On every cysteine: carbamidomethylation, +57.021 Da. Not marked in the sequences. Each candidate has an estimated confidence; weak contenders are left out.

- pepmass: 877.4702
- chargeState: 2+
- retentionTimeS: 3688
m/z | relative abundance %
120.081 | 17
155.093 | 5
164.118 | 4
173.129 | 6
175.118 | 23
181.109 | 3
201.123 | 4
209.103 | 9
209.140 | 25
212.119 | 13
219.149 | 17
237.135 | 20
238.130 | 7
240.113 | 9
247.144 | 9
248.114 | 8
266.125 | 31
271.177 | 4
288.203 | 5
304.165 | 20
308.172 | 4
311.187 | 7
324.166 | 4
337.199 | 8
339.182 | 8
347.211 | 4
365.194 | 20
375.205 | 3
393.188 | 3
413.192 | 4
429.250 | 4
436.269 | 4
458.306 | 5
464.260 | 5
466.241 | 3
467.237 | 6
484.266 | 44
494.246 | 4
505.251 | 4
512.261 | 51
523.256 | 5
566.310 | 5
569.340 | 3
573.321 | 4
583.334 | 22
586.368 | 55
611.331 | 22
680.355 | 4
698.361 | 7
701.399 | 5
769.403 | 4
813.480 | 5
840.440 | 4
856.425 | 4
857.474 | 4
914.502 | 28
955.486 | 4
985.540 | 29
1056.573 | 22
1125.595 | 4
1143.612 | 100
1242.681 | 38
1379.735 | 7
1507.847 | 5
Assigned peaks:
m/z 175.118: y1
m/z 288.203: y2
m/z 458.306: y4
m/z 586.368: y5
m/z 701.399: y6
m/z 857.474: y8
m/z 914.502: y9
m/z 985.540: y10
m/z 1056.573: y11
m/z 1143.612: y12
m/z 1242.681: y13
m/z 1379.735: y14
m/z 247.144: b2
m/z 304.165: b3
m/z 375.205: b4
m/z 512.261: b5
m/z 611.331: b6
m/z 698.361: b7
m/z 769.403: b8
m/z 840.440: b9
m/z 271.177: y2-NH3
m/z 569.340: y5-NH3
m/z 484.266: y10-H2O(2+)
m/z 1125.595: y12-H2O
m/z 494.246: b5-H2O
m/z 680.355: b7-H2O
m/z 219.149: a2
m/z 347.211: a4
m/z 583.334: a6
m/z 181.109: int(AH-CO)
m/z 209.103: int(AH)
m/z 209.140: int(HV-CO)
m/z 237.135: int(HV)
m/z 266.125: int(GAH)
m/z 308.172: int(AHV)
m/z 324.166: int(HVS)
m/z 365.194: int(VGAH)
m/z 120.081: immonium F
Peptide candidates:
1. FVGAHVSAAGGVDQAVLR - 99%
Molecular formula: C77H124N24O23; Error: -0.7 ppm; Explained intensity: 82%; Protein match: Probable endonuclease 4 (nfo, B4ETA5); Residues: 3-20; Measured neutral mass: 1752.926 Da; Residues whose order the peaks leave open: F1-V2, G11-V12, A15-V16

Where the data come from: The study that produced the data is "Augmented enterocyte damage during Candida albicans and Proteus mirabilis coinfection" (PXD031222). The study's record names Candida albicans and Proteus mirabilis HI4320. The study asks why coinfection of enterocytes with Candida albicans and Proteus mirabilis causes more host cell damage than either microbe alone. For proteomics, P. mirabilis was grown in plain cell culture medium (KBM) or in Candida-conditioned KBM (CCM) for 5 h. Bacterial pellets (proteome) and supernatants (secretome) were analysed to compare hemolysin HpmA abundance. Recorded for this sample: strain: HI4320; medium: KBM cell culture medium; treatment: none (unconditioned medium); time: 5 h. The digest was prepared with trypsin. Mass spectrometer: Q Exactive HF.